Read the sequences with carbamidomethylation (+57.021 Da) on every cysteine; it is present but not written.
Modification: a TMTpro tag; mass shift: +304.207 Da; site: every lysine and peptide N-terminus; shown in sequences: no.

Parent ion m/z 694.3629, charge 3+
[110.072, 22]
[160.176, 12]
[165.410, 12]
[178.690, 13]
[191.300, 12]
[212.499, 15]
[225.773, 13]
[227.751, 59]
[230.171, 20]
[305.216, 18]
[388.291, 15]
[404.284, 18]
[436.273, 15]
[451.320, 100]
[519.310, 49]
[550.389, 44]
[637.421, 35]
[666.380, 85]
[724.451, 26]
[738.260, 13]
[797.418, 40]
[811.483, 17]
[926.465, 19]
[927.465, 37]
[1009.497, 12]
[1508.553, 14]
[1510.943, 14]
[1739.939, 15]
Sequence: VDFMETENSSSVK
Chance of being right: 99%
Runners-up: -
Modifications: only the fixed ones
Elemental formula: C77[13C]14H147N17[15N]4O31S
Monoisotopic mass: 2080.0644 Da
Precursor error: +1.2 ppm
Matched intensity: 61%
Measured neutral mass: 2080.067 Da
Order taken from the database: T6-N8
Peak assignments: 305.216 is tag ion; 404.284 is b1+; 451.320 is y1+; 519.310 is b2+; 550.389 is y2+; 637.421 is y3+; 666.380 is b3+; 724.451 is y4+; 797.418 is b4+; 811.483 is y5+; 926.465 is b5+; 1009.497 is b6-H2O+

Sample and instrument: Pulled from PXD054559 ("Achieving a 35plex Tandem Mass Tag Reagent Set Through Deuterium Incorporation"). The origin of the sample is Homo sapiens. Sample conditions: material: cells. Cleaved with trypsin. Fragment ions were generated by HCD.